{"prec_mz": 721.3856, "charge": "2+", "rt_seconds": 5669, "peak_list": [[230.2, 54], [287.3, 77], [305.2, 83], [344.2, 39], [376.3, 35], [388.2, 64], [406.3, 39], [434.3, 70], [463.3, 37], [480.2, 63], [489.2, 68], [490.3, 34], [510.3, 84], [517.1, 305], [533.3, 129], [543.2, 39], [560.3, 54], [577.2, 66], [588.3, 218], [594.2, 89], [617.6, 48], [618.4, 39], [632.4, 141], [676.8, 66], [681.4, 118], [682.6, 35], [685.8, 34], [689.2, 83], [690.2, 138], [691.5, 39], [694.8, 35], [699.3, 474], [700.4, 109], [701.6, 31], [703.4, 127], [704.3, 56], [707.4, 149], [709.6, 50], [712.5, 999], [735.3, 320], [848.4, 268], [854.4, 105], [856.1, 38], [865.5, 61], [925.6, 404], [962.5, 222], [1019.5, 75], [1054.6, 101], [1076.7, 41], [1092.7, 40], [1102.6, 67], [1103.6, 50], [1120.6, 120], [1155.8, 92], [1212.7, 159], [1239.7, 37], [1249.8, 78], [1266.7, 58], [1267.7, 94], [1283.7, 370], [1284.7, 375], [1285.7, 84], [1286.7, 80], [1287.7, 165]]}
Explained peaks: y4 = 480.2; y5 +N = 594.2; y6 +L = 707.4; y7 +F = 854.4; y8 +A = 925.6; y9 +E = 1054.6; y10 +T = 1155.8; b1 +[TMT6plex]-G = 287.3; b2 +T = 388.2; b3 +E = 517.1; b4 +A = 588.3; b5 +F = 735.3; b6 +L = 848.4; b7 +N = 962.5; b8 +G = 1019.5; b9 +T = 1120.6; b10 +F = 1267.7; y2-NH3 = 305.2; y3-NH3 = 406.3; y5-NH3 = 577.2; y6-H2O = 689.2; y6-NH3 = 690.2; b9-H2O = 1102.6; b10-H2O = 1249.8; a3 = 489.2; a4 = 560.3; a10 = 1239.7; prec-H2O++ = 712.5
Top hit: [TMT6plex]-GTEAFLNGTFR (very high)
Chemical formula: C62[13C]4H101N16[15N]O19 | Theoretical neutral mass: 1440.7564 Da | Precursor error: +0.2 ppm | Matched intensity: 57% | Organism: Paratrimastix pyriformis | Precursor neutral mass: 1440.757 Da | Order not shown by the fragments: none

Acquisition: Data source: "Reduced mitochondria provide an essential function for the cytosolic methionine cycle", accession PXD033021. Taxonomy: Paratrimastix pyriformis. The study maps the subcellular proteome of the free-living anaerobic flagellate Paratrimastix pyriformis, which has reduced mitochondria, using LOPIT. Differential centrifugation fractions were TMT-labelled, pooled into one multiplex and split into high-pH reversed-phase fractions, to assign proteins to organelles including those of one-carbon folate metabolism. Recorded for this sample: material: cells; tmt channels: differential centrifugation subcellular fractions (LOPIT). Cleaved with trypsin. The peptide ions were fragmented by CID; the mass spectrometer was Orbitrap Fusion. Expect fragment mass errors of up to 0.5 m/z.